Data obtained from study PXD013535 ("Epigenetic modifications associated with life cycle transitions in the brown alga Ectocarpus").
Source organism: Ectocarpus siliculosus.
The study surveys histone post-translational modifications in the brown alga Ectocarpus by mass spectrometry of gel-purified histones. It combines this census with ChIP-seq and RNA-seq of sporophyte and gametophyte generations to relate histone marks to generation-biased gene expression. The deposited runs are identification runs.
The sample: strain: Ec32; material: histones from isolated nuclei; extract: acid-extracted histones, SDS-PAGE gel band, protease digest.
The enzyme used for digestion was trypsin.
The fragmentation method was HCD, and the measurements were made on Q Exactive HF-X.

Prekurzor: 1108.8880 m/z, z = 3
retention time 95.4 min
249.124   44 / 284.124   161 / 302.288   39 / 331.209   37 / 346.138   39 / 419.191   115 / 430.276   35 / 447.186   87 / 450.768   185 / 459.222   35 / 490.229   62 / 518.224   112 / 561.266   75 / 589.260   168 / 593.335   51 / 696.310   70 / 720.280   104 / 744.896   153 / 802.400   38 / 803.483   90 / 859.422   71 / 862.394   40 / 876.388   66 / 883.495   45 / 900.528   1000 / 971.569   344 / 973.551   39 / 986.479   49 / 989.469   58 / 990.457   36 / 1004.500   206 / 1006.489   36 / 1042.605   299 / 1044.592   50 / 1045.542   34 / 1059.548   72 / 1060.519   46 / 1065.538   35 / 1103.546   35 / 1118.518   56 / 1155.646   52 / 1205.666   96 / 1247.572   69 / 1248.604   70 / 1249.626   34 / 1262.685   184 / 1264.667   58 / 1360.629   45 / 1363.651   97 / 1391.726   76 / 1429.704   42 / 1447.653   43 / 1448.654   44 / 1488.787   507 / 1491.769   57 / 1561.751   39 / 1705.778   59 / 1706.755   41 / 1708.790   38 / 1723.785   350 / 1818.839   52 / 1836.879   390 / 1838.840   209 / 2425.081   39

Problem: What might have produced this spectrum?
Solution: EFSLEELRPFDGTSDIPEGYAAPPIYVGVR 99%

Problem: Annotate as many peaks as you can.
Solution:
a2	249.124
int PEG	284.124
y3	331.209
b3-H2O	346.138
y4	430.276
int PEGY	447.186
y8^2	450.768
b4-H2O	459.222
int PFDGT	518.224
int PEGYAA	589.260
y5	593.335
y14^2	744.896
y7	803.483
b15^2	862.394
y8-NH3	883.495
y8	900.528
y9	971.569
b8-H2O	986.479
b8	1004.500
y10	1042.605
y21-H2O^2	1103.546
y11	1205.666
b10	1248.604
y12	1262.685
b11	1363.651
y13	1391.726
y14	1488.787
b15-H2O	1705.778
b15-NH3	1706.755
b15	1723.785
b16-H2O	1818.839
b16	1836.879
b22	2425.081

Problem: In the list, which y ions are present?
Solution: y3, y4, y5, y7, y8, y9, y10, y11, y12, y13 and y14.

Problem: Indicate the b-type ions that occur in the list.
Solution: b8, b10, b11, b15, b16 and b22.